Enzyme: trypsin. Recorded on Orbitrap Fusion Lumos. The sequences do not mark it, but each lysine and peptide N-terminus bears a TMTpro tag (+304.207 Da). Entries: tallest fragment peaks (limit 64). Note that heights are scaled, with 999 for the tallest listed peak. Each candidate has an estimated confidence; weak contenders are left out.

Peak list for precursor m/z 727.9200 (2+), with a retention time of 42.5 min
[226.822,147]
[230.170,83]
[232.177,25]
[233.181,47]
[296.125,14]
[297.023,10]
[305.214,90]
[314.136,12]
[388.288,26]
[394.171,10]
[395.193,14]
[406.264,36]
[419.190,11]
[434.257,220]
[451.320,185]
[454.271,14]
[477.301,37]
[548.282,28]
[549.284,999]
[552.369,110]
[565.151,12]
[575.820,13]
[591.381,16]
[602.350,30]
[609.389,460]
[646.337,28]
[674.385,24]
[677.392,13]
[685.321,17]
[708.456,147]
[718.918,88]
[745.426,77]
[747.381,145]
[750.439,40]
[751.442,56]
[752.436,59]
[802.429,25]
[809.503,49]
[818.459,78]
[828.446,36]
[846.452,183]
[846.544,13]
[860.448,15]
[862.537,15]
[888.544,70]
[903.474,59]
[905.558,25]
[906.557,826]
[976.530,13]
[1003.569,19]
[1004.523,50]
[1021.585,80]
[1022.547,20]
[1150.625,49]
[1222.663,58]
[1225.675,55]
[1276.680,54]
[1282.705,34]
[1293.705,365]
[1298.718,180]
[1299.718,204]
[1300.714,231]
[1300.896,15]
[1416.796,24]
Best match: EDPTVGTK (almost certain, 99%)
Mods: only the fixed ones
Elemental formula: C51[13C]14H109N11[15N]4O21
Theoretical neutral mass: 1453.8274 Da
Intensity explained: 65%
Bond coverage: 7 of 7
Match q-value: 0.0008
Protein: Major outer membrane protein (Bd0427, Q6MQN4)
Location: 142-149
Taxon: Bdellovibrio bacteriovorus
Cleavage: one end was not made by the enzyme
Residues whose order the peaks leave open: none
Ion assignments: [(296.13, "DPT-H2O internal"), (305.21, "whole tag"), (314.14, "DPT internal"), (406.26, "a1"), (434.26, "b1"), (451.32, "y1"), (549.28, "b2"), (552.37, "y2"), (591.38, "y3-H2O"), (609.39, "y3"), (646.34, "b3"), (708.46, "y4"), (718.92, "precursor-H2O++"), (747.38, "b4"), (809.50, "y5"), (818.46, "a5"), (828.45, "b5-H2O"), (846.45, "b5"), (888.54, "y6-H2O"), (903.47, "b6"), (906.56, "y6"), (976.53, "a7"), (1003.57, "y7-H2O"), (1004.52, "b7"), (1021.59, "y7")]